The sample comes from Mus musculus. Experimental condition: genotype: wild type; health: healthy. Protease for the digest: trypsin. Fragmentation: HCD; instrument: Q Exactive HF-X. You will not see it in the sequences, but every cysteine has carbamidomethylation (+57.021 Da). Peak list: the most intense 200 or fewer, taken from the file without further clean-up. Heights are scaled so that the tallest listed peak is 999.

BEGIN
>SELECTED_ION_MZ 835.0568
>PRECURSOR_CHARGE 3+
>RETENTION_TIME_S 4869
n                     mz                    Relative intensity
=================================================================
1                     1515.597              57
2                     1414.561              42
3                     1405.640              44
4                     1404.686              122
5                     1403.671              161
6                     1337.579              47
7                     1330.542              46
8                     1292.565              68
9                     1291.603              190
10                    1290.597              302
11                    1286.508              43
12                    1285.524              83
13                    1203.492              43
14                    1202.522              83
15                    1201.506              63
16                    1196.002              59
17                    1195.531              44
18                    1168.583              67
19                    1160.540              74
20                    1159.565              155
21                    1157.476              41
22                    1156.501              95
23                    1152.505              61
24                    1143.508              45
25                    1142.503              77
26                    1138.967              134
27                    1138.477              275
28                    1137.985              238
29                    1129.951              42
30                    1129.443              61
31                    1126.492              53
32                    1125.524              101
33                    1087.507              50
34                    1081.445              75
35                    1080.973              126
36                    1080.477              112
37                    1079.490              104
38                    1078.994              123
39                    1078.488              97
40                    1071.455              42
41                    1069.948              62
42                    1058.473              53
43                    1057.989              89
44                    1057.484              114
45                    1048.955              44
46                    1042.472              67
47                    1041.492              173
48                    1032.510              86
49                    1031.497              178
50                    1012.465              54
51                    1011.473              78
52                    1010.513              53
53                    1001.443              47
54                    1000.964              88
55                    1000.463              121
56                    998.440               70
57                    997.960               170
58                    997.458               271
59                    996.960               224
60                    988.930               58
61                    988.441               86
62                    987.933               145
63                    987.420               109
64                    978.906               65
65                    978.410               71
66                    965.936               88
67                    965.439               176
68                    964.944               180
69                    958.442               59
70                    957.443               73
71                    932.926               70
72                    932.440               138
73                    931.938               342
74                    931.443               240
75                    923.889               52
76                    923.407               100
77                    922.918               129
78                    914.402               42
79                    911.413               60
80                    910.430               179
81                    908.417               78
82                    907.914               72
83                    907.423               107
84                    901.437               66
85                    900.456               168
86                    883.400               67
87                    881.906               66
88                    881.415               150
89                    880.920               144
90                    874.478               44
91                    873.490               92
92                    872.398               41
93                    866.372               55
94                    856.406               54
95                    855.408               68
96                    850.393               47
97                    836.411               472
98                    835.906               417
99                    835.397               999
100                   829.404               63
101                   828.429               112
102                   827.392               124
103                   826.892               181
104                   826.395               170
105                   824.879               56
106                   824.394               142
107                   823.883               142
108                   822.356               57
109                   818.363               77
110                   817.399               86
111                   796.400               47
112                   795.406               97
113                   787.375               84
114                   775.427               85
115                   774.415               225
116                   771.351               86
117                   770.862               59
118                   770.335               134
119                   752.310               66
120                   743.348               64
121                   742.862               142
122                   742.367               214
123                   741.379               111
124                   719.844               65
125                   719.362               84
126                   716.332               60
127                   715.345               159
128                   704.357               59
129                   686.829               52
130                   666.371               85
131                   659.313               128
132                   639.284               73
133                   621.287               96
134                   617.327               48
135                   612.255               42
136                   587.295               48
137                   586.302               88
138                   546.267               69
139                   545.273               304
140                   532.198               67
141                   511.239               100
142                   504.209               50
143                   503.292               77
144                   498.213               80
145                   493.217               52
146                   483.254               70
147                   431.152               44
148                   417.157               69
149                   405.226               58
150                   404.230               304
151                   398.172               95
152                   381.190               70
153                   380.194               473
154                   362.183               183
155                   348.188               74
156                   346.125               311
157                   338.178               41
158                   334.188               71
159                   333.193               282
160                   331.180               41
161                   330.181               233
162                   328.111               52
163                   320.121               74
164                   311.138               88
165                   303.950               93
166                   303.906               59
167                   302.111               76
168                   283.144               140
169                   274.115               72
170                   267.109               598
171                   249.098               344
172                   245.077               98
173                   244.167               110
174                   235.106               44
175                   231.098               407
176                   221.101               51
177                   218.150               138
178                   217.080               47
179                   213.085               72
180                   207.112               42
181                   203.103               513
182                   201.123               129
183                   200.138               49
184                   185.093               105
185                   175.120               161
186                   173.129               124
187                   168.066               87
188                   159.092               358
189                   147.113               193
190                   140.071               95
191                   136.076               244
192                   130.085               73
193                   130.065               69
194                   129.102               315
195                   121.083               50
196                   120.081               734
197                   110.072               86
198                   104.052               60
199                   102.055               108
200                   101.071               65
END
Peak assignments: 102.055 = imm E | 104.052 = imm M | 110.072 = imm H | 120.081 = imm F | 121.083 = imm F M+1 | 136.076 = imm Y | 173.129 = a2 | 175.120 = y1 | 201.123 = b2 | 330.181 = b3-H2O | 348.188 = b3 | 381.190 = int HVGS | 398.172 = int SFY | 742.367 = y15^2 | 742.862 = y15^2 M+1 | 743.348 = b6 | 774.415 = y8 | 823.883 = y16^2 | 872.398 = y17-NH3^2 | 873.490 = y9 | 880.920 = y17^2 | 881.415 = y17^2 M+1 | 922.918 = y18-NH3^2 | 931.443 = y18^2 | 931.938 = y18^2 M+1 | 932.440 = y18^2 M+2 | 987.933 = y19-H2O^2 | 988.441 = y19-H2O^2 M+1 | 996.960 = y19^2 | 997.458 = y19^2 M+1 | 997.960 = y19^2 M+2 | 1078.488 = y20^2 | 1078.994 = y20^2 M+1 | 1079.490 = y20^2 M+2 | 1156.501 = b22-NH3^2 | 1195.531 = y22^2
Top candidate: ISFYMTNYGEEGTHVGSAAALER
How sure: probable
Chemical formula: C109H163N29O37S
Precursor mass error: +0.0 ppm
Bonds covered: 11 of 22
Source protein: 2-oxoisovalerate dehydrogenase subunit alpha, mitochondrial (Bckdha, P50136)
Species: Mus musculus
Measured neutral mass: 2502.149 Da
Order not fixed by the main ion series: G9-H14, G16-E22
Further peaks fit a co-eluting peptide: EHIMQMLQNPDWK/2 at m/z 835.40, with 147.113 = y1 | 267.109 = b2 | 333.193 = y2 | 380.194 = b3 | 511.239 = b4 | 545.273 = y4 | 659.313 = y5 | 770.335 = b6 | 787.375 = y6 | 900.456 = y7 | 1011.473 = b8 | 1031.497 = y8 | 1125.524 = b9 | 1159.565 = y9 | 1290.597 = y10